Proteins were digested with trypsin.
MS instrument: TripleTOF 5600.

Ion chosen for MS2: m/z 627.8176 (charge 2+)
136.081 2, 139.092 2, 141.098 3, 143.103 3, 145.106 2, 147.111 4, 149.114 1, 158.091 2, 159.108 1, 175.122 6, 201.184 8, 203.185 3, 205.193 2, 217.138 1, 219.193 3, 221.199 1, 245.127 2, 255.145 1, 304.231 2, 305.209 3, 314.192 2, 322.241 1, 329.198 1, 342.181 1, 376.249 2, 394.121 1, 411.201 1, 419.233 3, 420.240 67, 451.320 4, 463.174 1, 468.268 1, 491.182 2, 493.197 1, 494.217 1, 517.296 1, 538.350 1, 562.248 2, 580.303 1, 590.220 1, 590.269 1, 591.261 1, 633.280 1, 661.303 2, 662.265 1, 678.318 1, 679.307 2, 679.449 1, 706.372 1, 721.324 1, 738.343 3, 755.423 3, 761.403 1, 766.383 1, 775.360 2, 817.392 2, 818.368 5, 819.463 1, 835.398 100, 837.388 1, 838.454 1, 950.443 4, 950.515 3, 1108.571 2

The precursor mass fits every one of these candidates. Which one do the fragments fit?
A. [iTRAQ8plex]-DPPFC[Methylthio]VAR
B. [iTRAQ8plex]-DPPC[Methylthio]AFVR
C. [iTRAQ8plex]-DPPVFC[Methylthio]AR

Select A ([iTRAQ8plex]-DPPFC[Methylthio]VAR).

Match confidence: fairly confident
Peak labels: 835.398 = y7 | 420.240 = b1 | 175.122 = y1 | 818.368 = y7-NH3 | 738.343 = y6 | 245.127 = int(PF) | 158.091 = y1-NH3 | 491.182 = int(PPFC[Methylthio]) | 493.197 = int(PFC[Methylthio]V) | 517.296 = b2 | 761.403 = b4 | 494.217 = y4 | 721.324 = y6-NH3 | 342.181 = int(PPF)